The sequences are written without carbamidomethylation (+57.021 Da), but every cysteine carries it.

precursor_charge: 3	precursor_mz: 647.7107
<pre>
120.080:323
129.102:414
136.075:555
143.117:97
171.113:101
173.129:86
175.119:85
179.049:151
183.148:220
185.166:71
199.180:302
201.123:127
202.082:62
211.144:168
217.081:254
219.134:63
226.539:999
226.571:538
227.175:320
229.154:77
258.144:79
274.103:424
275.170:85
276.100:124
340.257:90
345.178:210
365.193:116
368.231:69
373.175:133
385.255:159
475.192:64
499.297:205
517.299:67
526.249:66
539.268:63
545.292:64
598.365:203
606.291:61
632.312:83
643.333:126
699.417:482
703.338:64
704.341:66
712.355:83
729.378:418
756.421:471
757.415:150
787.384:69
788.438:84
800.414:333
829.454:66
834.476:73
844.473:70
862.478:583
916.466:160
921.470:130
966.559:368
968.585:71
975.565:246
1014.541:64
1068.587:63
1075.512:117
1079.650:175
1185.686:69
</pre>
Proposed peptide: KLASENLPLIYTVNPLR, probability 0.99
Modified residues: none; Elemental formula: C89H149N23O25; Cleavages seen: 9 of 16; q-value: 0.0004; Neutral mass: 1940.110 Da; Cleavage: one end was not made by the enzyme
Assignments:
m/z 175.119: y1
m/z 385.255: y3
m/z 499.297: y4
m/z 598.365: y5
m/z 699.417: y6
m/z 862.478: y7
m/z 975.565: y8
m/z 1185.686: y10
m/z 643.333: b6
m/z 756.421: b7
m/z 966.559: b9
m/z 1079.650: b10
m/z 368.231: y3-NH3
m/z 844.473: y7-H2O
m/z 136.075: imm Y

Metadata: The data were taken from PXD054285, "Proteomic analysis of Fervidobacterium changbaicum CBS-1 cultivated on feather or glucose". Derived from Fervidobacterium changbaicum. Conditions of this sample: strain: CBS-1; genome: CP026721. Protein digestion was performed with trypsin. The instrument used was Orbitrap Exploris 480.